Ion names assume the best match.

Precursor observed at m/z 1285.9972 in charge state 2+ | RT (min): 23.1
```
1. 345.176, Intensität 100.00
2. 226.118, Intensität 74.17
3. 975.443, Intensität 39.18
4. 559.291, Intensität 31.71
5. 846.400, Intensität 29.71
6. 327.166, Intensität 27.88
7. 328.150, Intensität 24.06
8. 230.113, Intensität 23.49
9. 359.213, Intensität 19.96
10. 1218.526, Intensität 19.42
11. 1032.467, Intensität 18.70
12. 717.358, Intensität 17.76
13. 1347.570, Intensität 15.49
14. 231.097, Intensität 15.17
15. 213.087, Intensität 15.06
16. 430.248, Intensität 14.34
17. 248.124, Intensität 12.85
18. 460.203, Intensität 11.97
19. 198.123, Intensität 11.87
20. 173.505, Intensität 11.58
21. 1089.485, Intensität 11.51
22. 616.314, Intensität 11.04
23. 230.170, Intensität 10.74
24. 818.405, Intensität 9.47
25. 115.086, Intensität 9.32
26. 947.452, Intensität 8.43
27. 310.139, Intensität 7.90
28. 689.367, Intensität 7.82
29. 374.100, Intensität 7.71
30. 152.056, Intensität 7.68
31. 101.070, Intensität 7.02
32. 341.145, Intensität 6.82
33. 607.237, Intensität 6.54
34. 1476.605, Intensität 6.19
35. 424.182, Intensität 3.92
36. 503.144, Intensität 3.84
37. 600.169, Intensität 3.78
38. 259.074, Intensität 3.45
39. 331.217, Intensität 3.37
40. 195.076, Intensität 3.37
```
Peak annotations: 101.070: imm Q | 198.123: internal-PQ-CO | 213.087: internal-DP | 226.118: internal-PQ | 230.113: y2-H2O | 230.170: cleaved tag | 231.097: y2-NH3 | 248.124: y2 | 327.166: y3-H2O | 328.150: y3-NH3 | 331.217: a1 | 341.145: internal-DPQ | 345.176: y3 | 359.213: b1 | 430.248: b2 | 460.203: y4 | 559.291: b3 | 607.237: y5 | 616.314: b4 | 689.367: a5 | 717.358: b5 | 818.405: a6 | 846.400: b6 | 947.452: a7 | 975.443: b7 | 1032.467: b8 | 1089.485: b9 | 1218.526: b10 | 1347.570: b11 | 1476.605: b12
First choice: (tmt)-EAEGTEEGGEEEDDEEM(ox)DPQT, high
Precursor mass error: -0.6 ppm
Explained intensity: 91%
Bond coverage: 16 of 20
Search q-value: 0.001
Taxon: Homo sapiens
Precursor neutral mass: 2569.980 Da
Stretches of unproven order: D13-E16, Q20-T21

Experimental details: Species: Homo sapiens. Experimental condition: material: pituitary tumour tissue; clinical group: non-functioning pituitary tumour; extract: TiO2 phosphopeptide enrichment; tmt channels: non-invasive/non-recurrent (126), invasive (127, 129), recurrent (130); fraction: bRPLC fraction 2. Protease for the digest: trypsin. Tandem mass spectra were obtained on LTQ Orbitrap by means of HCD fragmentation.